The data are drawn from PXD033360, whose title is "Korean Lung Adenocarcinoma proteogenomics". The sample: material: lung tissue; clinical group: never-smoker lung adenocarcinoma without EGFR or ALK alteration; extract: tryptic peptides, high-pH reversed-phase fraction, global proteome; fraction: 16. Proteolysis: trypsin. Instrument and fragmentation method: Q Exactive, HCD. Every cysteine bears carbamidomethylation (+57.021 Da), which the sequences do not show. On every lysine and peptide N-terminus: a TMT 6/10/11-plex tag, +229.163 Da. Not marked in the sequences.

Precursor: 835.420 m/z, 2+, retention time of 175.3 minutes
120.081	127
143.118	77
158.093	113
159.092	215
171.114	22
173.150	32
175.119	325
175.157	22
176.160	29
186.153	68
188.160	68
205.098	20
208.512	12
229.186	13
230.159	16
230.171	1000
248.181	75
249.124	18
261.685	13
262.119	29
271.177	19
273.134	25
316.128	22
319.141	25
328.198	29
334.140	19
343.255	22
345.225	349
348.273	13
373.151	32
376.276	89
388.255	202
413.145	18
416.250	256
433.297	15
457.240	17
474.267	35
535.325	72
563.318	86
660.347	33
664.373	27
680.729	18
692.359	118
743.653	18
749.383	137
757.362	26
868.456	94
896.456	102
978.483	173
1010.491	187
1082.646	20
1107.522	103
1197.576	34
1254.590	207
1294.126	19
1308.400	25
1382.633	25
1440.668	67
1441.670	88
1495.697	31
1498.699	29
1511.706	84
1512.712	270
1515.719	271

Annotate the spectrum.
230.17 (cleaved tag); 345.23 (y3); 175.12 (y1); 416.25 (b1); 159.09 (imm. W); 1254.59 (y10); 388.26 (a1); 1010.49 (b6); 978.48 (y8); 749.38 (b4); 120.08 (imm. F); 692.36 (b3); 158.09 (y1-NH3); 1107.52 (y9); 896.46 (b5); 868.46 (a5); 563.32 (b2); 143.12 (int. GL-CO); 535.33 (a2); 474.27 (y4); 660.35 (y5); 373.15 (int. WEG); 328.20 (y3-NH3); 262.12 (int. FN); 757.36 (y6-NH3); 319.14 (int. GFN); 1382.63 (b9); 316.13 (int. WE); 171.11 (int. GL); 205.10 (int. GF); 334.14 (int. FEG); 271.18 (y2-NH3); 457.24 (y4-NH3)

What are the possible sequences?
WFEGFNWEGLR
Reliability: secure, 99%

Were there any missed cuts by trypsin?
Missed sites: 0.

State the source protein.
cGMP-dependent protein kinase 1 (PRKG1, Q13976), residues 618 to 628.

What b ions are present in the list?
b1, b2, b3, b4, b5, b6 and b9.